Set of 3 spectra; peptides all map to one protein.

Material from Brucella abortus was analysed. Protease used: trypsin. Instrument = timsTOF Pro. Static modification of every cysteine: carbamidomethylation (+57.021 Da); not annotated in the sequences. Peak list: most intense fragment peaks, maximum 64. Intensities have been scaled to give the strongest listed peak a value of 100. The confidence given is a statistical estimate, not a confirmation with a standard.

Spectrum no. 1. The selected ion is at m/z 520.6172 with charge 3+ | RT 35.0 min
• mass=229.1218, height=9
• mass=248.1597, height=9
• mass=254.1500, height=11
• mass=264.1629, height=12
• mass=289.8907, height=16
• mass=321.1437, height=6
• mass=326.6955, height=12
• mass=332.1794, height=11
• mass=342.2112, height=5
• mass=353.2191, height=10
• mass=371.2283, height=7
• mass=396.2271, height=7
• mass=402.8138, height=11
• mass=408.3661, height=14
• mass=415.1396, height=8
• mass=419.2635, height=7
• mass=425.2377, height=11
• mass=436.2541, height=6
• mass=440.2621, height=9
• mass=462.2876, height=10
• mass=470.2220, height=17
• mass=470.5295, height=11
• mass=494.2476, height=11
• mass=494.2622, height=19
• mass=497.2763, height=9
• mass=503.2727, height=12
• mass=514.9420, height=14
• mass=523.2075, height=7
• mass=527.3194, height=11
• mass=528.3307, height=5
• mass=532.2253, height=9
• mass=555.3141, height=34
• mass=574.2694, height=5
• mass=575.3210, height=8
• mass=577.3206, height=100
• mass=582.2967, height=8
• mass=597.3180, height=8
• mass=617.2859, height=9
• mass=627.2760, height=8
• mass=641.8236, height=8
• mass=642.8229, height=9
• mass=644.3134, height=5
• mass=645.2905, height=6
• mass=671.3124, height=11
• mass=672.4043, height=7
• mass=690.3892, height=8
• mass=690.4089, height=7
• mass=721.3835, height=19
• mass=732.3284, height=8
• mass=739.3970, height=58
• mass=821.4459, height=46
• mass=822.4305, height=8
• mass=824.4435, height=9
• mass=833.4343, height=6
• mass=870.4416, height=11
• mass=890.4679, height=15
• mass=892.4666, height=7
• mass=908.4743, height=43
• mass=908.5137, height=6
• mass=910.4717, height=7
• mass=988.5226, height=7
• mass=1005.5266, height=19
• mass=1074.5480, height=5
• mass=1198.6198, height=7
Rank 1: LKEPSPSMLDTLTK
Assignment confidence: 0.99
Marked peaks:
248.1597	y2
462.2876	y4
577.3206	y5
690.4089	y6
821.4459	y7
908.4743	y8
1005.5266	y9
503.2727	y9^2
371.2283	b3
555.3141	b5
739.3970	b7
870.4416	b8
672.4043	y6-H2O
890.4679	y8-H2O
494.2622	y9-H2O^2
1074.5480	y10-H2O
353.2191	b3-H2O
721.3835	b7-H2O
527.3194	a5
514.9420	prec-NH3^3
645.2905	PSMLDT internal

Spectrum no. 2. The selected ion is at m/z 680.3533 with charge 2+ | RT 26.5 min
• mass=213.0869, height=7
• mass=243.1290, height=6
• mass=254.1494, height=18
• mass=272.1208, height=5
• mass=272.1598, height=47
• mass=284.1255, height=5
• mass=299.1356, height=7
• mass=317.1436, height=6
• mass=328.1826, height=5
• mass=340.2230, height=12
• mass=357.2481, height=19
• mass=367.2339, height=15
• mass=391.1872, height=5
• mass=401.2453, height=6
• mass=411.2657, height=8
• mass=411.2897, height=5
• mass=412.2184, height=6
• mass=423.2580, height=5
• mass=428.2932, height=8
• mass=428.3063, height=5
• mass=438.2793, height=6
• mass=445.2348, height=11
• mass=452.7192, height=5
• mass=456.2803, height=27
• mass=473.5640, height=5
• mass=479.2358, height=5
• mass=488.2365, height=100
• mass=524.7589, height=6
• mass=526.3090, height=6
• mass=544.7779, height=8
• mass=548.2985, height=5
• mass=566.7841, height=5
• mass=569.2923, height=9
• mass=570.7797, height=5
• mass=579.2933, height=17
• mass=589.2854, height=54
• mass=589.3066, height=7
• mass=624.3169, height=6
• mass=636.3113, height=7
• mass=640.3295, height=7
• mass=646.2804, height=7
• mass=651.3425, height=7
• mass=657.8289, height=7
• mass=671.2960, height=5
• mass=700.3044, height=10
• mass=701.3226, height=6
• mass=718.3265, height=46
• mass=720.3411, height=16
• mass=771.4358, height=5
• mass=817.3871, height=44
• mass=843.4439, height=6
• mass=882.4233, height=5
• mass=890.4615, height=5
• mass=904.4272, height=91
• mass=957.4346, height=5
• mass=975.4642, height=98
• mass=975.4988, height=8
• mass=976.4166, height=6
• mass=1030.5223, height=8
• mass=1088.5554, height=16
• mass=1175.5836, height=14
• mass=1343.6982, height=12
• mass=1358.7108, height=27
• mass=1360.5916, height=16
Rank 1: LASIASVETPDEK
Assignment confidence: 0.99
Marked peaks:
391.1872	y3
488.2365	y4
589.2854	y5
718.3265	y6
817.3871	y7
904.4272	y8
452.7192	y8^2
975.4642	y9
1088.5554	y10
544.7779	y10^2
1175.5836	y11
272.1598	b3
456.2803	b5
771.4358	b8
700.3044	y6-H2O
479.2358	y9-H2O^2
579.2933	y11-H2O^2
254.1494	b3-H2O
367.2339	b4-H2O
438.2793	b5-H2O
213.0869	PD internal

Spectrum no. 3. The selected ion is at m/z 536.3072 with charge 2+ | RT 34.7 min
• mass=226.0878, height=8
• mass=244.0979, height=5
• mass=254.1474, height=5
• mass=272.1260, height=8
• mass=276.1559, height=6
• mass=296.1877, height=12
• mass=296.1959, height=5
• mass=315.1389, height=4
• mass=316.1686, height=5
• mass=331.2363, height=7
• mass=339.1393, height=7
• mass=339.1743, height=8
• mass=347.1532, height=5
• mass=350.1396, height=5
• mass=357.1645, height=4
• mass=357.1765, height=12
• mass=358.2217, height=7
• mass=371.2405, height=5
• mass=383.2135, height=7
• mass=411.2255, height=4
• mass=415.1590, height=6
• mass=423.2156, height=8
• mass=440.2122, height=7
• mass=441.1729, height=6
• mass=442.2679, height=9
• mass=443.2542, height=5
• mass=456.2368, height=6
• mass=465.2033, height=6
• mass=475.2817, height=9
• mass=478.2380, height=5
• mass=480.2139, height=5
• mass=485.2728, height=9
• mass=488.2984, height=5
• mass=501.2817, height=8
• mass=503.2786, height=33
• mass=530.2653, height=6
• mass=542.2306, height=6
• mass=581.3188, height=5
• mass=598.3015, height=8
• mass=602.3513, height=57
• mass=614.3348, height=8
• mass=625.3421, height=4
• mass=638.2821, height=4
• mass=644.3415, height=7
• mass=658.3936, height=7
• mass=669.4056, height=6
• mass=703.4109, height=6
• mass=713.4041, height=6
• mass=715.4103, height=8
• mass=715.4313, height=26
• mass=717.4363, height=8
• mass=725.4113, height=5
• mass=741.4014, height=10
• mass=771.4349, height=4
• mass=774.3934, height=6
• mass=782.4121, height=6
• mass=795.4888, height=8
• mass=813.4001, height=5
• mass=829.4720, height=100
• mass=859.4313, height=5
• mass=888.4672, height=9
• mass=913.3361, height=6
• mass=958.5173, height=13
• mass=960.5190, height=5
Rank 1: LENIVGDLAK
Assignment confidence: 0.99
Marked peaks:
331.2363	y3
503.2786	y5
602.3513	y6
715.4313	y7
358.2217	y7^2
829.4720	y8
958.5173	y9
357.1765	b3
485.2728	y5-H2O
272.1260	VGD internal

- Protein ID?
  Putative ABC transporter peptide-binding protein BruAb2_0792 (BruAb2_0792, Q577J8).

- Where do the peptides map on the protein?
  LENIVGDLAK (74-83), LASIASVETPDEK (134-146), LKEPSPSMLDTLTK (152-165).

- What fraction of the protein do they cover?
  Residues covered: 37; residues in the protein: 527; coverage: 7%.